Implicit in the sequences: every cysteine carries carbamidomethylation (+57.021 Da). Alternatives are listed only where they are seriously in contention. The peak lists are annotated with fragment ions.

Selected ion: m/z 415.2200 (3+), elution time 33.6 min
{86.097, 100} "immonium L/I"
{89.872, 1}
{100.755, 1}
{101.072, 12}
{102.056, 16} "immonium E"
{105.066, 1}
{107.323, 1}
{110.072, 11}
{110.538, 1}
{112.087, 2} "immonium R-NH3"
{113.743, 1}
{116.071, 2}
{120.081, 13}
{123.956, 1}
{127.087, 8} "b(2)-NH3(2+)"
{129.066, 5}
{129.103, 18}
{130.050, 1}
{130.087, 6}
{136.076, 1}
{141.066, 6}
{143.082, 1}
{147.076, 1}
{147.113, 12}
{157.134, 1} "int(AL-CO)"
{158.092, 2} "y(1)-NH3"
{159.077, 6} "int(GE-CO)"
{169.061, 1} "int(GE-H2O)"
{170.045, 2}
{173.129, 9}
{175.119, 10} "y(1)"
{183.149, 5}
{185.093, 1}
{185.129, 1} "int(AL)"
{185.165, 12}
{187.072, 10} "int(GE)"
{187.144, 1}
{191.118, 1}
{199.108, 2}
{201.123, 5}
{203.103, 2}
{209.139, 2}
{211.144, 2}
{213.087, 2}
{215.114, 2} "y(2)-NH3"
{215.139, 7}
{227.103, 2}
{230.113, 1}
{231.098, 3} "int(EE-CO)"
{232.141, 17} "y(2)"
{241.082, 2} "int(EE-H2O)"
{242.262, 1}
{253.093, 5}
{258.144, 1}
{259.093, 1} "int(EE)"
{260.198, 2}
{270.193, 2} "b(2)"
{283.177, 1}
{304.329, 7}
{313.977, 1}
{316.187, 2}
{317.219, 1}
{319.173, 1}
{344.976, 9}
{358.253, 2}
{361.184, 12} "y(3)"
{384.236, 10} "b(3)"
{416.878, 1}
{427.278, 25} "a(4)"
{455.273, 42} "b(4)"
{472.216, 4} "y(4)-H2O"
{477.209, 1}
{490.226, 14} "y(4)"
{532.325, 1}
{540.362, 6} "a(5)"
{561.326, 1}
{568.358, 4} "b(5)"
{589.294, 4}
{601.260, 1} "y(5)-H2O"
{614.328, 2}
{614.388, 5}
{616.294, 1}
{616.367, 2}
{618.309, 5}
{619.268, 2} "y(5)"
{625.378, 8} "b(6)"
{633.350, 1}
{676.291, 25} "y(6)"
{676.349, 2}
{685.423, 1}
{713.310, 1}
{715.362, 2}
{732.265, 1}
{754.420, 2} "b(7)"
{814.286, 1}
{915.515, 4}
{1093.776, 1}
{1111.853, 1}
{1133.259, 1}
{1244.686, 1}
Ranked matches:
1) RLNALGEEEGR | near certain
Mods: none | Matched intensity: 60% | Backbone bonds with an ion: 9 of 10 | Measured neutral mass: 1242.638 Da

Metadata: Digested with trypsin. Acquired on Q Exactive.